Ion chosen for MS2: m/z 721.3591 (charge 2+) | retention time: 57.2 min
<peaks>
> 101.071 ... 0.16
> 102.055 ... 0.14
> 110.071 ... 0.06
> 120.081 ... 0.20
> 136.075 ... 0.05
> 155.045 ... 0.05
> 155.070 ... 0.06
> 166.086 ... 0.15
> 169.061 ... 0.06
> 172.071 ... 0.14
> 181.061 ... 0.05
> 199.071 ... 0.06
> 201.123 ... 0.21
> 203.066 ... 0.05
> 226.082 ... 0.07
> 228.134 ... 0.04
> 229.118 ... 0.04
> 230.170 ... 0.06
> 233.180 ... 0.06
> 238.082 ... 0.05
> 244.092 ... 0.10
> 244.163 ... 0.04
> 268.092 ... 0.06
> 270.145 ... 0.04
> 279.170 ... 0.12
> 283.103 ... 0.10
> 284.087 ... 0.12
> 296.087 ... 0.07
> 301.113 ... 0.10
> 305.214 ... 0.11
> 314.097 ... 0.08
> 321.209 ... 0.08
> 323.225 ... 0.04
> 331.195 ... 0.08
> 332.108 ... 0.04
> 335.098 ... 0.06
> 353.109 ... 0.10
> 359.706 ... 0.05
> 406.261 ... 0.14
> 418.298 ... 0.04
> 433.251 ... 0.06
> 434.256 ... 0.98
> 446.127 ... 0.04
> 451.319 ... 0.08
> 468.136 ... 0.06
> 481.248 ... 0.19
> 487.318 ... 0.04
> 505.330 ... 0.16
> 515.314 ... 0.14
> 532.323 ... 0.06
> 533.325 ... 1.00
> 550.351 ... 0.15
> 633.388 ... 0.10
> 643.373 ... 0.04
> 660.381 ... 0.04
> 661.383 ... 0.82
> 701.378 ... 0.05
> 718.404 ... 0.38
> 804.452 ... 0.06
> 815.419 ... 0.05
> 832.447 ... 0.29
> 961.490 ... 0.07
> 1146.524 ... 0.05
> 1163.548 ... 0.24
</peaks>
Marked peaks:
- 101.071: immonium Q
- 102.055: immonium E
- 120.081: immonium F
- 166.086: y1
- 172.071: int. GN
- 201.123: int. DL-CO
- 203.066: int. SD
- 226.082: int. NE-H2O
- 228.134: int. VQ
- 229.118: int. DL
- 244.092: int. NE
- 279.170: y2
- 283.103: int. GNE-H2O
- 301.113: int. GNE
- 305.214: cleaved tag
- 314.097: int. ESD-H2O
- 332.108: int. ESD
- 406.261: a1
- 434.256: b1
- 505.330: a2
- 515.314: b2-H2O
- 533.325: b2
- 633.388: a3
- 643.373: b3-H2O
- 661.383: b3
- 701.378: b4-NH3
- 718.404: b4
- 804.452: a5
- 815.419: b5-NH3
- 832.447: b5
- 961.490: b6
- 1146.524: b8-NH3
- 1163.548: b8
Interpretation: [+304.2071]-EVQGNESDLF, probability 99%
Precursor mass error: -1.4 ppm
Share of listed intensity explained: 76%
Source protein: Macrophage-capping protein (CAPG, P40121)
Position in protein: 97-106
Species: Homo sapiens
Observed mass: 1440.704 Da
Cleavage: one end was not made by the enzyme
Order not shown by the fragments: S7-D8

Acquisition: Origin (species): Homo sapiens. The sample: strain: PC3; fraction: 18. The digest was prepared with trypsin. Peptides were fragmented with HCD and the spectra were recorded on Q Exactive.